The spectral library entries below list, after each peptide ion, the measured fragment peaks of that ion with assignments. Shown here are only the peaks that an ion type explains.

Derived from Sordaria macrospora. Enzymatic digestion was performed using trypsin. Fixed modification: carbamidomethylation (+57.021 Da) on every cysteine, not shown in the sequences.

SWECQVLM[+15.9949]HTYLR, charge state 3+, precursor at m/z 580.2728
159.091	25 "imm(W)"
175.119	34 "y1"
246.123	100 "a2"
274.119	46 "b2"
552.315	22 "y4"
689.377	43 "y5"
733.346	12 "y11^2+"
772.414	39 "y6-CH4SO"
885.494	40 "y7-CH4SO"
949.485	28 "y7"
1048.544	12 "y8"
Match confidence: confident